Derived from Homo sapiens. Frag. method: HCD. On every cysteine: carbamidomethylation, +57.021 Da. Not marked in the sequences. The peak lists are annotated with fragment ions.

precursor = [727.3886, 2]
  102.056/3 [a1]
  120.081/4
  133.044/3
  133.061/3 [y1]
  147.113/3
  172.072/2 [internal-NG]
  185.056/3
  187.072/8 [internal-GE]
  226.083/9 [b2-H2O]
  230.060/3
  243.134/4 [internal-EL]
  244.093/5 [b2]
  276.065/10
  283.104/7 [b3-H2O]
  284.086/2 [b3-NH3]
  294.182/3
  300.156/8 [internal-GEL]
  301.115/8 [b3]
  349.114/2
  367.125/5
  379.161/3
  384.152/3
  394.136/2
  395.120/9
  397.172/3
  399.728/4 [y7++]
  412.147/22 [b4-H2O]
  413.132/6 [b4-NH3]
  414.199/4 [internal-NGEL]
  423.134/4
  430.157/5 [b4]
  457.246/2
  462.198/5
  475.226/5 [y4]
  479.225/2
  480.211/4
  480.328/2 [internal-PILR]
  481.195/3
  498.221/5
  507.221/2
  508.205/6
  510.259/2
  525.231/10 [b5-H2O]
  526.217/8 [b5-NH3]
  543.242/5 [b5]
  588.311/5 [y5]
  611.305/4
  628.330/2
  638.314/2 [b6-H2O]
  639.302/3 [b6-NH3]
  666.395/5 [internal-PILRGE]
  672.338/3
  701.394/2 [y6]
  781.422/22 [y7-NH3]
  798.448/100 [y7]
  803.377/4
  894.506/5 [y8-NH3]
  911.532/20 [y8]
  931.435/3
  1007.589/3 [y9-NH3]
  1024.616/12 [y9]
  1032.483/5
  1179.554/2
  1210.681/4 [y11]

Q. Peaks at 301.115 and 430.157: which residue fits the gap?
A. Gap 129.042: glutamate (E), residue mass 129.043.

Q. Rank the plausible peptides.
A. ENGELLPILRGEN - 99%